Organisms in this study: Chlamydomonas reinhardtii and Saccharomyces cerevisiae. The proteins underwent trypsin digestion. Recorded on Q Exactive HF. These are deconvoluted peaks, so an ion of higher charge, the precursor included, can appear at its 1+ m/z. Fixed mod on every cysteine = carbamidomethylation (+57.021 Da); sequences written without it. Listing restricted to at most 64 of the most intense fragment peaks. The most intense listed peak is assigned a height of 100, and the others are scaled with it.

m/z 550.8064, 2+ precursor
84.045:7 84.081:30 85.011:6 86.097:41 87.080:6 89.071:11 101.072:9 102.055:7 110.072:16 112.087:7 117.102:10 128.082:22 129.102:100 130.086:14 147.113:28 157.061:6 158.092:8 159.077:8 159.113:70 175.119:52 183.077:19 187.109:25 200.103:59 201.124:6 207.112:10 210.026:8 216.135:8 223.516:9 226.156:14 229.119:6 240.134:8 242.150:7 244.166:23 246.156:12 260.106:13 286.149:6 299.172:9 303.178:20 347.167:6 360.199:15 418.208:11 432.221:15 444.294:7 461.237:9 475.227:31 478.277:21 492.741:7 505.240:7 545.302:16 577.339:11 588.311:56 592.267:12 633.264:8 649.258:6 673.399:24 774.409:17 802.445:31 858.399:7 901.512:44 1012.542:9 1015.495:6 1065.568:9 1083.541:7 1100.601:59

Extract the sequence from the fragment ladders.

Precursor neutral mass is 1099.598 Da (m/z 550.8064, charge state 2+).

The y ions, taken from the C-terminus, build up from water plus a proton (19.018):
y1 175.119: +156.101 = R
y2 303.178: +128.059 = Q
y3 432.221: +129.043 = E
y4 545.302: +113.081 = L/I
y5 673.399: +128.097 = K
y6 802.445: +129.046 = E
y7 901.512: +99.067 = V
From: last y ion; to: whole peptide (MH+); difference: 199.09 = a gap, perhaps A + Q

Start at 1.007 (a proton) and follow the b series from the N-terminus:
b2 200.103: +199.096 = a gap, perhaps A + Q
b3 299.172: +99.069 = V

Partial sequence: [199.096]VEKLEQR. Mass does not tell L from I, so L stands for either.

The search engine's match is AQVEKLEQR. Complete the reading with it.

Gap 199.096 -> AQ (199.096)
Total: 1099.599 Da calculated, 1099.598 Da from the precursor.

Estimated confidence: high
Marked peaks: 175.12: y1 | 303.18: y2 | 432.22: y3 | 545.30: y4 | 673.40: y5 | 802.45: y6 | 901.51: y7 | 200.10: b2 | 299.17: b3 | 158.09: y1-NH3 | 286.15: y2-NH3 | 1012.54: y8-NH3 | 183.08: b2-NH3 | 1100.60: precursor | 84.05: imm E-H2O | 84.08: imm K-NH3 | 86.10: imm L/I | 101.07: imm Q | 102.06: imm E | 112.09: imm R-NH3